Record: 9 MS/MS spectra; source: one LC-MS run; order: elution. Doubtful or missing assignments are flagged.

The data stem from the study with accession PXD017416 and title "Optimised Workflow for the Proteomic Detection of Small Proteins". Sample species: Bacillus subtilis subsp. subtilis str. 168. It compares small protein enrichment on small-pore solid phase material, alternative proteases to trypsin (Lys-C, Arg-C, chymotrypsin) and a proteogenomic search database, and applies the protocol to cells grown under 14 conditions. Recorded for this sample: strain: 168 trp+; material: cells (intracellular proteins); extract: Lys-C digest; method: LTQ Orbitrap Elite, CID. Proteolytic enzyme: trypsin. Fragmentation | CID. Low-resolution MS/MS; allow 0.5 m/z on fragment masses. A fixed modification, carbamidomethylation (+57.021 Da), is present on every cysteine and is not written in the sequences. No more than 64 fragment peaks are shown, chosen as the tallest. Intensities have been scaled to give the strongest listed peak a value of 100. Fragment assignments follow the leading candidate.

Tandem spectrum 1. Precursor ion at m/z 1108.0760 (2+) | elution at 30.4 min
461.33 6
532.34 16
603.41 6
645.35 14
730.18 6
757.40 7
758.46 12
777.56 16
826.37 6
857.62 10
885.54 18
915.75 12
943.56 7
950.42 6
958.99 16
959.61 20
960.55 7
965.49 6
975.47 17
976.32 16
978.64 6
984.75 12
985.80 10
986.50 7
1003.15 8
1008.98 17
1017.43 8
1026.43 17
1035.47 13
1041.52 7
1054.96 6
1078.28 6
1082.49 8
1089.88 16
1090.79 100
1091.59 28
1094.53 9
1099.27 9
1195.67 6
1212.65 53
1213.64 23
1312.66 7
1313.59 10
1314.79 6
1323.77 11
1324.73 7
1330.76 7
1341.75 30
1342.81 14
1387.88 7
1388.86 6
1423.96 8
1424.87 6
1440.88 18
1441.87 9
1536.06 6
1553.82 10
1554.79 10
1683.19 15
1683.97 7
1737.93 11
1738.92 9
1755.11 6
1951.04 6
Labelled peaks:
y(4)	461.33
y(5)	532.34
y(6)	603.41
b(6)-NH3	645.35
b(7)-H2O	757.40
b(7)-NH3	758.46
y(15)^2	777.56
b(8)-NH3	857.62
y(9)	885.54
y(17)^2	915.75
y(18)^2	958.99
a(9)	975.47
b(19)^2	984.75
b(9)-NH3	986.50
y(10)	1041.52
precursor-H2O^2	1099.27
y(12)-NH3	1195.67
y(12)	1212.65
y(12) 13C	1213.64
b(12)-H2O	1312.66
y(13)-H2O	1323.77
b(12)	1330.76
y(13)	1341.75
y(13) 13C	1342.81
b(13)	1387.88
b(13) 13C	1388.86
y(14)	1440.88
y(14) 13C	1441.87
y(15)	1553.82
y(15) 13C	1554.79
b(17)-NH3	1737.93
b(17)-NH3 13C	1738.92
b(17)	1755.11
b(19)-NH3	1951.04
Best candidate: QAVSFEIVEGNRGPQAANVTK, 99%
Backbone bonds with an ion: 13 of 20
Taxon: Bacillus subtilis
Measured neutral mass: 2214.137 Da
Termini: one end was not made by the enzyme
Residues the ladder does not order: Q1-V3, F5-E6, G10-N11, P14-Q15, N18-V19, T20-K21

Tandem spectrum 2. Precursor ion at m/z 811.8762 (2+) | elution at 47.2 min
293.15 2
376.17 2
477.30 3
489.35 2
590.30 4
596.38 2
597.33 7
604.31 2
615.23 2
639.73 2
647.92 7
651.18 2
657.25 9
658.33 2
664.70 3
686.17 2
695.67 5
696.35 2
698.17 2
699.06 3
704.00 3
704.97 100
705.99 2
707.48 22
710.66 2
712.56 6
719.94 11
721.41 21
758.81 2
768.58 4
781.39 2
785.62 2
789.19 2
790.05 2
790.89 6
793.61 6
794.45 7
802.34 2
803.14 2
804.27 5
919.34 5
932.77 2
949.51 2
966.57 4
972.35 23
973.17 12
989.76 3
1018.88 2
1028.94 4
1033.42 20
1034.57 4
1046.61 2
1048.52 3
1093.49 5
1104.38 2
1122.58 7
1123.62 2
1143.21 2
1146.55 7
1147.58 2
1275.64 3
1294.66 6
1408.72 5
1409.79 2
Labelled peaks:
b(4)	477.30
b(5)	590.30
y(5)	657.25
y(5) 13C	658.33
y(11)^2	719.94
b(12)^2	721.41
b(7)-NH3	802.34
y(6)	804.27
y(7)	919.34
b(8)	966.57
y(8)	1033.42
y(8) 13C	1034.57
b(9)	1122.58
b(9) 13C	1123.62
y(9)	1146.55
y(9) 13C	1147.58
y(10)	1275.64
b(11)	1294.66
Best candidate: LAYEINDFRDGFY, 99%
Backbone bonds with an ion: 10 of 12
Taxon: Bacillus subtilis
Measured neutral mass: 1621.738 Da
Termini: one end was not made by the enzyme
Residues the ladder does not order: L1-A2, D10-G11

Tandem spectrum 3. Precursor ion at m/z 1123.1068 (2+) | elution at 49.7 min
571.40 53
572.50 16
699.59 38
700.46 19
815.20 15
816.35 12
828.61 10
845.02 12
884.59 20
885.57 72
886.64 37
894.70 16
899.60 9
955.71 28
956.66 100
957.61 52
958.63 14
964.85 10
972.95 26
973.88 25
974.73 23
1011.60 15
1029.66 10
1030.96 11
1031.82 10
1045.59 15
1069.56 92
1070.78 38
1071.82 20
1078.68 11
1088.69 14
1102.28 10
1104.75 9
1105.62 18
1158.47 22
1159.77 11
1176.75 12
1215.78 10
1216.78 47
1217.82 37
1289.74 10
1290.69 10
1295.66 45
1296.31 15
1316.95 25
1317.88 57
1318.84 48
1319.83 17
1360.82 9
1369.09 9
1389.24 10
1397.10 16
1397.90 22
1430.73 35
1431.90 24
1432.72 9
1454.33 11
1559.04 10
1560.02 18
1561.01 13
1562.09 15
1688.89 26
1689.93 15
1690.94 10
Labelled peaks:
y(5)	571.40
y(5) 13C	572.50
y(6)	699.59
y(6) 13C	700.46
b(8)	815.20
y(7)	828.61
y(15)^2	845.02
y(8)	885.57
y(8) 13C	886.64
y(16)^2	894.70
y(9)	956.66
y(9) 13C	957.61
b(10)-H2O	1011.60
b(10)	1029.66
y(10)	1069.56
b(11)-H2O	1158.47
b(11)	1176.75
y(11)	1216.78
y(11) 13C	1217.82
b(12)	1289.74
b(12) 13C	1290.69
y(12)	1317.88
y(12) 13C	1318.84
b(13)	1360.82
y(13)	1430.73
y(13) 13C	1431.90
y(14)	1560.02
y(14) 13C	1561.01
y(15)	1688.89
y(15) 13C	1689.93
Best candidate: AIDSAVEELTFIAGQ[Deamidated]KPVVTR, 95%
Backbone bonds with an ion: 12 of 20
Taxon: Bacillus subtilis
Measured neutral mass: 2244.199 Da
Residues the ladder does not order: A1-A5, P17-R21

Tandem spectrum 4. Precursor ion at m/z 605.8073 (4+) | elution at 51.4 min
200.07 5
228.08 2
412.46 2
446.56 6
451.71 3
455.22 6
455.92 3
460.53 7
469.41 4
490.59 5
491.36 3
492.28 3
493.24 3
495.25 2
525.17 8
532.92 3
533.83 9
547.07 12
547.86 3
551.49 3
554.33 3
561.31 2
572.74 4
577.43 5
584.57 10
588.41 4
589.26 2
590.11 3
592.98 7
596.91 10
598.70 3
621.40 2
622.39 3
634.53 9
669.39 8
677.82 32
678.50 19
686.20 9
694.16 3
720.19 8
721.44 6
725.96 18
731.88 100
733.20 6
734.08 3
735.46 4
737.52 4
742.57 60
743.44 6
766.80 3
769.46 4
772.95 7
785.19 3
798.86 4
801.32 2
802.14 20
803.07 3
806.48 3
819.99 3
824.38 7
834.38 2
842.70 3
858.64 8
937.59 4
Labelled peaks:
b(2)	228.08
b(10)^2	533.83
b(15)^3	547.07
y(4)	554.33
b(6)	622.39
y(10)^2	634.53
y(5)	669.39
y(11)^2 or b(13)^2	677.82
b(7)-NH3	720.19
y(19)-H2O^3	725.96
y(19)^3	731.88
y(12)^2	742.57
b(8)	824.38
b(9)	937.59
Best candidate: NIIHGSDSLESAEREIN[Deamidated]IFFK, 95%
Backbone bonds with an ion: 9 of 20
Taxon: Bacillus subtilis
Measured neutral mass: 2419.200 Da
Residues the ladder does not order: N1-I2, I3-S6, D7-S8, A12-E15, I18-K21

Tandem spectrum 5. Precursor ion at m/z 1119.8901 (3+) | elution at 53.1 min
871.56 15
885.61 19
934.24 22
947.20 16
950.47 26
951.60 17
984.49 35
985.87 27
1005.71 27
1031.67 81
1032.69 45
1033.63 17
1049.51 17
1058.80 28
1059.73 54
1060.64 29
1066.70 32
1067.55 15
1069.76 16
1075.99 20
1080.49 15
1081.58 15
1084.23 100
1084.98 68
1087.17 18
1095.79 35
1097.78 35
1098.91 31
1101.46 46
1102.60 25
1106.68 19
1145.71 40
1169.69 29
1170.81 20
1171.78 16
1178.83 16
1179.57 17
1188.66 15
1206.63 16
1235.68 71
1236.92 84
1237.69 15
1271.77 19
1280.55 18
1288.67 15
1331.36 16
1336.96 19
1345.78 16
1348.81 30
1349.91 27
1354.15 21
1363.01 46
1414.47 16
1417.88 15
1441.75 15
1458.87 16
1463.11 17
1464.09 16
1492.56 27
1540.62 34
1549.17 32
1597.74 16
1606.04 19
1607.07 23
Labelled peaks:
y(16)^2	950.47
y(17)^2	985.87
b(8)	1031.67
b(8) 13C	1032.69
y(19)^2	1106.68
b(20)^2	1179.57
b(21)^2	1236.92
b(22)-H2O^2	1271.77
b(22)^2	1280.55
b(23)^2 or y(23)-H2O^2	1354.15
y(23)^2	1363.01
b(12)-NH3	1441.75
b(12)	1458.87
y(26)^2	1540.62
b(26)^2	1549.17
Best candidate: YNQ[Deamidated]LLRIEDQLAETAQYHGIN[Deamidated]SFYNLNK, 35%; alternatively YN[Deamidated]QLLRIEDQLAETAQYHGIN[Deamidated]SFYNLNK, 25%; alternatively YNQLLRIEDQ[Deamidated]LAETAQYHGIN[Deamidated]SFYNLNK, 10%; alternatively YNQ[Deamidated]LLRIEDQLAETAQ[Deamidated]YHGINSFYNLNK, 10%
Measured neutral mass: 3356.648 Da

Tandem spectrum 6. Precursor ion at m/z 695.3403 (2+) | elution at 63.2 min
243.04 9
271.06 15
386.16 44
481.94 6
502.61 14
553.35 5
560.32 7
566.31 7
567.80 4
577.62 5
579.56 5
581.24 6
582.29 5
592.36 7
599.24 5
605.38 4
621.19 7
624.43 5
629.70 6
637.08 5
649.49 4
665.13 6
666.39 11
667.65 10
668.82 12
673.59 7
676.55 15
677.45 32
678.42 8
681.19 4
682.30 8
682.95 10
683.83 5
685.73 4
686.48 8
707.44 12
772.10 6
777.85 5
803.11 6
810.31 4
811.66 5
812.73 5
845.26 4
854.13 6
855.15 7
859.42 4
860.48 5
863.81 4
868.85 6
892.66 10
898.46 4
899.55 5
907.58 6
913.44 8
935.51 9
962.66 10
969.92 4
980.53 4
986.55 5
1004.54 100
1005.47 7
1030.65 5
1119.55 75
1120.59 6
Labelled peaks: none made
Best candidate: not identified
Measured neutral mass: 1388.666 Da

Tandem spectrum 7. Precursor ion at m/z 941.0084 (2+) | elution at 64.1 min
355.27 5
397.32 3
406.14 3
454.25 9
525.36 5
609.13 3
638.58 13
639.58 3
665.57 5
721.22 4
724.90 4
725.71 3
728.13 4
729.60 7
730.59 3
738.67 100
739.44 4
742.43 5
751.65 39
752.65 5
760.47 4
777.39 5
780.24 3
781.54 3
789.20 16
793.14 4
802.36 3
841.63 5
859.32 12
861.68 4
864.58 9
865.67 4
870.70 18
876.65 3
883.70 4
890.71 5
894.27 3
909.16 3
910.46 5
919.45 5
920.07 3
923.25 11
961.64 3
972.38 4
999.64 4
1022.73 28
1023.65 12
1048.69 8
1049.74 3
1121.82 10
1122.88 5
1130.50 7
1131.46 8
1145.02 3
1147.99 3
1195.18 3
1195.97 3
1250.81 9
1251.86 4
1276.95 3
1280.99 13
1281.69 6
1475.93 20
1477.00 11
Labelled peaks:
y(3)	397.32
b(3)	406.14
y(4)	525.36
y(5)	638.58
y(5) 13C	639.58
y(13)^2	738.67
b(6)-H2O	742.43
y(6)	751.65
y(6) 13C	752.65
b(6)	760.47
y(14)^2	789.20
b(7)-H2O	841.63
b(7)	859.32
y(7)	864.58
y(7) 13C	865.67
y(15)^2	870.70
b(9)-H2O	999.64
y(9)	1022.73
y(9) 13C	1023.65
y(10)	1121.82
y(10) 13C	1122.88
b(10)	1130.50
y(11)	1250.81
y(11) 13C	1251.86
y(13)	1475.93
y(13) 13C	1477.00
Best candidate: [Delta:H(2)C(2)]-DYTPQEVSAIILQHLK, 85%
Backbone bonds with an ion: 11 of 15
Taxon: Bacillus subtilis
Measured neutral mass: 1880.002 Da
Residues the ladder does not order: P4-Q5, S8-A9, H14-K16

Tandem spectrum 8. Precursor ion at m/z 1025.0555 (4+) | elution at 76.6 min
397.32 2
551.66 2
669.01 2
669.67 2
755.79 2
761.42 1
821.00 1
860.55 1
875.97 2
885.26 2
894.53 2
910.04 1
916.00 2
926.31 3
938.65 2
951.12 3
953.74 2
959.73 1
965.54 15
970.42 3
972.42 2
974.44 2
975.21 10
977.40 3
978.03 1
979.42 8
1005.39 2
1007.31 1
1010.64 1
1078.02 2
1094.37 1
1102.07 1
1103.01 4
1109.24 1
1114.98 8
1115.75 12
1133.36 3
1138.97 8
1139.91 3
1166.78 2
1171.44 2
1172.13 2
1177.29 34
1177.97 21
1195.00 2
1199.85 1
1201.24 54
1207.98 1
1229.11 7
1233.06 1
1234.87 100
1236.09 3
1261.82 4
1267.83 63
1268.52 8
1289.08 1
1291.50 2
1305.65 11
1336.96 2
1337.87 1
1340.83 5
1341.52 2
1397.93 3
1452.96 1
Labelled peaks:
a(10)	970.42
b(23)-H2O^2	1115.75
y(11)-H2O	1261.82
Best candidate: ALIVTADANEAVALSARNIPGVTVVEANGINVLDVVNHEK via the M+1 peak, 45%; alternatively ALIVTADANEAVALSARNIPGVTVVEAN[Deamidated]GINVLDVVNHEK, 5%
Measured neutral mass: 4096.193 Da (M+1 peak)

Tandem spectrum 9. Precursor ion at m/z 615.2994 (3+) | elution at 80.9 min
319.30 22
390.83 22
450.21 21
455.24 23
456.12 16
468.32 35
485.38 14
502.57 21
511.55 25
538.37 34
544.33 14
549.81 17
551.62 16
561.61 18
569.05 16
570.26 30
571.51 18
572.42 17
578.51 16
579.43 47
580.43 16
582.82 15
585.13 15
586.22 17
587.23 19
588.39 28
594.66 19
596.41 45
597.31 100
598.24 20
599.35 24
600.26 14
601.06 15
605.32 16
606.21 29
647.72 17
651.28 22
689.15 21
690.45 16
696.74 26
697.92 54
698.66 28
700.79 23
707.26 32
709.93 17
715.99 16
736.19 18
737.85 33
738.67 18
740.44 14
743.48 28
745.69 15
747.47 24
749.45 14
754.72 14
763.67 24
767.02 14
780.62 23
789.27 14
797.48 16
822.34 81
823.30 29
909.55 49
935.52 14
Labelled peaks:
y(3)	319.30
y(4)	450.21
b(8)^2	455.24
y(8)^2	468.32
b(5)	538.37
y(5)	579.43
y(5) 13C	580.43
y(10)^2	597.31
b(12)^2	697.92
y(6)	707.26
b(13)^2	763.67
b(7)	780.62
y(7)	822.34
y(7) 13C	823.30
b(8)	909.55
y(8)	935.52
Best candidate: [Delta:H(2)C(2)]-MIAPVLEELDQEMGDK, 75%
Measured neutral mass: 1842.876 Da